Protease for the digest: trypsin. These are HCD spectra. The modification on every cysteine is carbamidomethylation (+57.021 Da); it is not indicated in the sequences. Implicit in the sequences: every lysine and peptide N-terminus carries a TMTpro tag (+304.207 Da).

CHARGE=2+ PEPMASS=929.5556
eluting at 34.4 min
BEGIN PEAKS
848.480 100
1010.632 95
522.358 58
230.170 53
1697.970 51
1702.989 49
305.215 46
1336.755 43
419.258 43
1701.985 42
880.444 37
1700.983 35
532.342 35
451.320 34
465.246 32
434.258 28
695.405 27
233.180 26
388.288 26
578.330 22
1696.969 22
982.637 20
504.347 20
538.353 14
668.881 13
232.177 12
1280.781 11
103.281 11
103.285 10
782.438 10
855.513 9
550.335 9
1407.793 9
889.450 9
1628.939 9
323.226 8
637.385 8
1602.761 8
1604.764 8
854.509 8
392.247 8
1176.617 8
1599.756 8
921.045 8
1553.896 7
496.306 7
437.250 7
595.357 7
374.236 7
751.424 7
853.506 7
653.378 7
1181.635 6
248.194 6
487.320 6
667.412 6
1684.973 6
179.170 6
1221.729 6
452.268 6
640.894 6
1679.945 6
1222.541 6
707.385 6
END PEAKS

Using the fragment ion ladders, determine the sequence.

Precursor record: m/z 929.5556 | charge 2+ | neutral mass 1857.097 Da.

y ions read from the C-terminal end; the starting point is water plus a proton (19.018):
y1 451.320: +432.302 = K(+304.21)
y2 522.358: +71.038 = A
y3 637.385: +115.027 = D
y4 751.424: +114.039 = N
y5 848.480: +97.056 = P
y6 1280.781: +432.301 = K(+304.21)
From the last y ion to the intact peptide (MH+): 577.32 = a gap, perhaps C(+57.02) + L/I, or S + W, after taking off the terminal +304.21

For the b series, read from the N-terminus and start from a proton (1.007):
b1 465.246: +464.239 = C(+57.02) with the terminal +304.21
b2 578.330: +113.084 = L/I
b3 1010.632: +432.302 = K(+304.21)
b5 1221.729: +211.097 = a gap, perhaps N + P
b6 1336.755: +115.026 = D
b7 1407.793: +71.038 = A
Subtract the last b ion from the whole peptide (MH+, less water): 432.30 = K(+304.21)

Calculated mass 1857.096 Da; matched peptide CIKPNDAK. The steps do not tell L from I, so the letters chosen there are not shown by the ladders.

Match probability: 99%
Matched peaks: [(305.215, "tag ion"), (437.250, "a1"), (451.320, "y1"), (465.246, "b1"), (504.347, "y2-H2O"), (522.358, "y2"), (550.335, "a2"), (578.330, "b2"), (637.385, "y3"), (640.894, "y6^2"), (668.881, "b6^2"), (751.424, "y4"), (848.480, "y5"), (921.045, "parent-NH3^2"), (982.637, "a3"), (1010.632, "b3"), (1221.729, "b5"), (1280.781, "y6"), (1336.755, "b6"), (1407.793, "b7")]